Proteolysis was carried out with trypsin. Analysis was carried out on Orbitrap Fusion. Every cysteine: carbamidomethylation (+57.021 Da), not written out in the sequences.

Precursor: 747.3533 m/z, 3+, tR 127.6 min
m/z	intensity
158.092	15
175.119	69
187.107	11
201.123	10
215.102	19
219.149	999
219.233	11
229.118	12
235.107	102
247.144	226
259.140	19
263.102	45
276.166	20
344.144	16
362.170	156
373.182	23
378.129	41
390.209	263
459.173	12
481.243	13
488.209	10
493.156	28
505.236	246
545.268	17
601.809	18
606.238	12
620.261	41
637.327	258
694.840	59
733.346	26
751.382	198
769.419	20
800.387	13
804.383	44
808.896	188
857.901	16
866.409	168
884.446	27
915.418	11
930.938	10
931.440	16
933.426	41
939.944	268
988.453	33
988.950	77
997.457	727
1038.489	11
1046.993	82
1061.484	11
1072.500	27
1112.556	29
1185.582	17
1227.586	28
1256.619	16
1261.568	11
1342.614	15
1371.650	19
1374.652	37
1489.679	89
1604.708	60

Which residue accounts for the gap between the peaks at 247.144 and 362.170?
The residue mass of aspartate (D) is 115.027, which matches the gap of 115.026.

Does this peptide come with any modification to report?
None to report.

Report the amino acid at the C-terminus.
R, arginine.

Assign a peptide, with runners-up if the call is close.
{"FVDFDDLDALREAIDDNTR": 0.99}

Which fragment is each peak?
158.092 [y1-NH3]; 175.119 [y1]; 187.107 [internal VD-CO]; 201.123 [internal DL-CO]; 215.102 [internal VD]; 219.149 [a2]; 229.118 [internal DL]; 235.107 [internal DF-CO]; 247.144 [b2]; 259.140 [y2-NH3]; 263.102 [internal DF]; 276.166 [y2]; 344.144 [internal DDL]; 362.170 [b3]; 373.182 [y3-NH3]; 378.129 [internal DFD]; 390.209 [y3]; 459.173 [internal DDLD]; 488.209 [y4-NH3]; 493.156 [internal DFDD]; 505.236 [y4]; 545.268 [y9(2+)]; 601.809 [y10(2+)]; 620.261 [y5]; 637.327 [y11(2+)]; 694.840 [y12(2+)]; 733.346 [y6]; 751.382 [y13(2+)]; 800.387 [y14-NH3(2+)]; 804.383 [y7]; 808.896 [y14(2+)]; 857.901 [y15-NH3(2+)]; 866.409 [y15(2+)]; 915.418 [y8-H2O]; 930.938 [y16-H2O(2+)]; 931.440 [y16-H2O(2+) 13C]; 933.426 [y8]; 939.944 [y16(2+)]; 988.453 [y17-H2O(2+)]; 988.950 [y17-NH3(2+)]; 997.457 [y17(2+)]; 1046.993 [y18(2+)]; 1072.500 [y9-NH3]; 1185.582 [y10-NH3]; 1256.619 [y11-NH3]; 1371.650 [y12-NH3]

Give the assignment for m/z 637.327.
The annotation at m/z 637.327 is y11(2+), which stands for the last 11 residues (ALREAIDDNTR), charge 2+.

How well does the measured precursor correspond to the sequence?
The theoretical value, m/z 747.3537, yields a relative error of -0.6 ppm.

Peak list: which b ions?
b2 and b3.

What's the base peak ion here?
What appears at m/z 219.149 is a2, namely the first 2 residues (FV), charge 1+, minus CO.